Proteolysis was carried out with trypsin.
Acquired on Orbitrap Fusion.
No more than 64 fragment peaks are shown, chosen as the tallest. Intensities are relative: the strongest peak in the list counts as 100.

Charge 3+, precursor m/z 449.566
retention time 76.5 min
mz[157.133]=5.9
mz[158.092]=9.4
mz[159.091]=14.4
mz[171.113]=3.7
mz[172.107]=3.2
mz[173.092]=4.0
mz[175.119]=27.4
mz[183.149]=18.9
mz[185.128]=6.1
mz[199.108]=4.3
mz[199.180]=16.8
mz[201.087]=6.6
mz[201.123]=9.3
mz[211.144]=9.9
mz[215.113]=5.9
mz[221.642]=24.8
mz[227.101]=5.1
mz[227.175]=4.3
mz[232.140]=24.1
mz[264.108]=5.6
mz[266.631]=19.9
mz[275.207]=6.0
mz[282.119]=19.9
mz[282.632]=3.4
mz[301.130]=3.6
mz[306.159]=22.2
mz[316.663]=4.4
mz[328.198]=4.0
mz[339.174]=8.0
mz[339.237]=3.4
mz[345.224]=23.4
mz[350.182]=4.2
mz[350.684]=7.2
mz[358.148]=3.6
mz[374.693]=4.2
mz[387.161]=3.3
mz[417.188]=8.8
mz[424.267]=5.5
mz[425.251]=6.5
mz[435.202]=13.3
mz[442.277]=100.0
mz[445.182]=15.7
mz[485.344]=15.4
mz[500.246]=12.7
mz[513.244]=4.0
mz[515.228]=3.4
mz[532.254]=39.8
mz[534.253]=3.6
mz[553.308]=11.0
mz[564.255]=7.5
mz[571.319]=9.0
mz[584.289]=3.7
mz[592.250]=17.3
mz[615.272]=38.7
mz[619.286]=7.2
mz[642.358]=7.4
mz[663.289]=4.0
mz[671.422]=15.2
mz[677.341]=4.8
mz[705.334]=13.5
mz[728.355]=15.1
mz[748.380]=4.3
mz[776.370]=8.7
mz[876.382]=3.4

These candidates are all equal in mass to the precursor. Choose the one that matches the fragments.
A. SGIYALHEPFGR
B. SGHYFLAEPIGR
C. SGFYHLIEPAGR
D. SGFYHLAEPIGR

B; SGHYFLAEPIGR.

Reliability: 99%
Peak annotations: 442.277 y(4) | 175.119 y(1) | 221.642 y(4) 2+ | 232.140 y(2) | 345.224 y(3) | 282.119 b(3) | 183.149 int(PI-CO) | 592.250 b(5) | 445.182 b(4) | 705.334 b(6) | 553.308 y(5)-H2O | 211.144 int(PI) | 158.092 y(1)-NH3 | 571.319 y(5) | 417.188 a(4) | 776.370 b(7) | 564.255 a(5) | 642.358 y(6) | 201.087 int(AE) | 425.251 y(4)-NH3 | 185.128 int(LA) | 215.113 y(2)-NH3 | 157.133 int(LA-CO) | 264.108 b(3)-H2O | 424.267 y(4)-H2O | 227.101 int(EP) | 677.341 a(6) | 748.380 a(7) | 199.108 int(EP-CO) | 173.092 int(AE-CO) | 328.198 y(3)-NH3 | 171.113 int(IG) | 301.130 int(HY) | 358.148 int(GHY)
Another precursor seems to contribute: DLRDDLSPEMR, 3+, precursor 449.55. Ions: 306.159 y(2) | 435.202 y(3) | 500.246 b(4) | 532.254 y(4) | 615.272 b(5) | 619.286 y(5) | 728.355 b(6)